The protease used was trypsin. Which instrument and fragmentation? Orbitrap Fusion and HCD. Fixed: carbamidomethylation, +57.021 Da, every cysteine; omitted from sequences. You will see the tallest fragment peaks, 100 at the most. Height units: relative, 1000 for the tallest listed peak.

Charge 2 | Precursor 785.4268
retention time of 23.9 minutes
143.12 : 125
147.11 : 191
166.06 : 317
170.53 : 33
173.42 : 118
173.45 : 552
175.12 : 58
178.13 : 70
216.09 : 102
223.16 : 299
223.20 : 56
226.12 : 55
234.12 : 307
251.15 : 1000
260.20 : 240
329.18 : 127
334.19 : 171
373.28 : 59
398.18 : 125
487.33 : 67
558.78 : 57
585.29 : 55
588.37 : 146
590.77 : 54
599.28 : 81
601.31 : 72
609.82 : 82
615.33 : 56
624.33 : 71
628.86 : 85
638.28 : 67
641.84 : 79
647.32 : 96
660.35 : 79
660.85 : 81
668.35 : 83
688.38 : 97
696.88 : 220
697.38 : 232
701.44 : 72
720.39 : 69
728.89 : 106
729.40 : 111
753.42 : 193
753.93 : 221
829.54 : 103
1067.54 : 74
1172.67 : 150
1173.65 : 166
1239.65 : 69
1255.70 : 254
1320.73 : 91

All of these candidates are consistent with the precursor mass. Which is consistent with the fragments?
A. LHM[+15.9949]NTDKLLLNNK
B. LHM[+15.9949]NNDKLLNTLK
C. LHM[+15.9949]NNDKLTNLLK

C fits best. Matched b and y ion counts: 6 for A, 10 for B and 13 for C.

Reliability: 0.99
Matched peaks: b2 = 251.15; a2 = 223.16; y11-CH4SO = 1255.70; y2 = 260.20; y12-CH4SO^2+ 13C = 697.38; parent-CH4SO^2+ 13C = 753.93; y12-CH4SO^2+ = 696.88; parent-CH4SO^2+ = 753.42; y1 = 147.11; b3-CH4SO = 334.19; y10 = 1172.67; y5 = 588.37; LTN internal = 329.18; b3 = 398.18; y12^2+ = 728.89; y7 = 829.54; b11-NH3^2+ = 647.32; y11^2+ 13C = 660.85; b10^2+ = 599.28; y11^2+ = 660.35; y6 = 701.44; y4 = 487.33; y3 = 373.28; b10-NH3^2+ = 590.77